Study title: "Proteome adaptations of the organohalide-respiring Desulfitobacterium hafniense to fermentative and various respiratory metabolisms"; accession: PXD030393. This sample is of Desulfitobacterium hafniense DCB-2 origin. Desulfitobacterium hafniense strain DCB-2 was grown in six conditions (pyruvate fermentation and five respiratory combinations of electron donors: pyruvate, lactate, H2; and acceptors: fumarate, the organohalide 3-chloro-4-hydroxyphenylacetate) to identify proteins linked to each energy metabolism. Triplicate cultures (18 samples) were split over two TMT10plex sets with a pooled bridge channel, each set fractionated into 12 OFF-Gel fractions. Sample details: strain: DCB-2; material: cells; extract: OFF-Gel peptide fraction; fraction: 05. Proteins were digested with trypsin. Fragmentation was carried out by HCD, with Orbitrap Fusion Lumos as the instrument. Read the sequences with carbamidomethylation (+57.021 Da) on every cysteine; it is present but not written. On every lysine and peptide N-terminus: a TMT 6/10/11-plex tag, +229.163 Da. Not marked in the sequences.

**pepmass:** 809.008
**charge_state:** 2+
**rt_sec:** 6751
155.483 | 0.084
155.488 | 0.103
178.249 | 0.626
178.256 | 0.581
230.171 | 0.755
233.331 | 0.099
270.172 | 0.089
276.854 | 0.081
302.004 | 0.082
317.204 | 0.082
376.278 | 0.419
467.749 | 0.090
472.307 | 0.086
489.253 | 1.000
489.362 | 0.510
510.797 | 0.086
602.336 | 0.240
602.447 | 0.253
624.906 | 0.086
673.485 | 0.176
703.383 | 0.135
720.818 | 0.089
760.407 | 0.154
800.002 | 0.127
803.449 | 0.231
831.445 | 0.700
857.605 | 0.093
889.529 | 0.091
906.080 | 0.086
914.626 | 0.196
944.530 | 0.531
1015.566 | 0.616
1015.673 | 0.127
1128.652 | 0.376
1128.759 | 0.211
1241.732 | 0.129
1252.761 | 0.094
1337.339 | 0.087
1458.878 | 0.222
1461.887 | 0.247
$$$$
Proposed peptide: SGDLTGALALLK
Confidence in the match: high
Mods: only the fixed ones
Molecular formula: C67[13C]8H131N15[15N]2O21
Calculated monoisotopic mass: 1615.9915 Da
Intensity explained: 70%
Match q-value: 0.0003
Neutral mass: 1616.001 Da
Residues whose order the peaks leave open: G2-D3
What each peak is: 230.17: cleaved tag, 317.20: b1, 376.28: y1, 489.25: b3, 489.36: y2, 602.34: b4, 602.45: y3, 673.49: y4, 703.38: b5, 760.41: b6, 800.00: parent-H2O²⁺, 803.45: a7, 831.45: b7, 857.61: y6, 914.63: y7, 944.53: b8, 1015.57: b9, 1015.67: y8, 1128.65: b10, 1128.76: y9, 1241.73: b11